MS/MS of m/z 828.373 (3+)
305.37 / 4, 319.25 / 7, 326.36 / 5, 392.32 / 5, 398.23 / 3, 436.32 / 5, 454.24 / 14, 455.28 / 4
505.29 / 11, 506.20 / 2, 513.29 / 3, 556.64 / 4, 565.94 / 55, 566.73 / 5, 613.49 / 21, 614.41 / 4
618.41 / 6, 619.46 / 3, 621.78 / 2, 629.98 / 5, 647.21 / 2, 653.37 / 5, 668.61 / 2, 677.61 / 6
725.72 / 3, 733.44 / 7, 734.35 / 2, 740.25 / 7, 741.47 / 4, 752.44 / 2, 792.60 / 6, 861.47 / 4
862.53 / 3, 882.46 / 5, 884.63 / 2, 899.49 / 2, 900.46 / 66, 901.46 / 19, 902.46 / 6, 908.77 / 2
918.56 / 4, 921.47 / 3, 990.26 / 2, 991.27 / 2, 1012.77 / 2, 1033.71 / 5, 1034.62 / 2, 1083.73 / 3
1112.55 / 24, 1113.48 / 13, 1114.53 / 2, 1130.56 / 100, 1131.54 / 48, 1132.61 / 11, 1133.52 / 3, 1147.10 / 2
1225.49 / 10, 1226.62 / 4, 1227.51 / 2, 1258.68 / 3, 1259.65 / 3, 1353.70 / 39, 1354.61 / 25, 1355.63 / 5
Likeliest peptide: (itraq8)-STC(cam)SC(cam)PDLQPN(deam)GQDLGESGR
Estimated probability: 95%
Also possible: none
Mods: an iTRAQ 8-plex tag on the N-terminus, carbamidomethylation on C3, carbamidomethylation on C5 and deamidation on N11; Explained intensity: 76%; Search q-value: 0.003; Source protein: Nardilysin (Nrdc, P47245); Position in protein: 57-76; Observed mass: 2482.097 Da; Residues whose order the peaks leave open: T2-C3, S4-C5, P6-D7, P10-N11, G16-E17, S18-R20
Peak identities: y3 319.25, b1 392.32, y5 505.29, y5 iso1 506.20, y11^2 565.94, b8^2 613.49, y6 618.41, y6 iso1 619.46, y12^2 629.98, b3 653.37, y7 733.44, y7 iso1 734.35, y15^2 792.60, y8 861.47, y8 iso1 862.53, b5-H2O 882.46, b5 900.46, y9 918.56, b7 1112.55, b7 iso1 1113.48, y11 1130.56, y11 iso1 1131.54, b8 1225.49, b8 iso1 1226.62, y12 1258.68, y12 iso1 1259.65, b9 1353.70, b9 iso1 1354.61

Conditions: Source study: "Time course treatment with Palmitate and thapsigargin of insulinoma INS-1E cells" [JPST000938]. The analysed material came from Rattus rattus. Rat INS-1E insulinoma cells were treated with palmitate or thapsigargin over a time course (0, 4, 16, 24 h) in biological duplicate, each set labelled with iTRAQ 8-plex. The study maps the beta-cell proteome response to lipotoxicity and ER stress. Conditions of this sample: material: INS-1E insulinoma cells; strain: INS-1E. Protein cleavage by trypsin. How were the spectra acquired? On LTQ Orbitrap Velos, using CID. Low-resolution MS/MS; allow 0.5 m/z on fragment masses.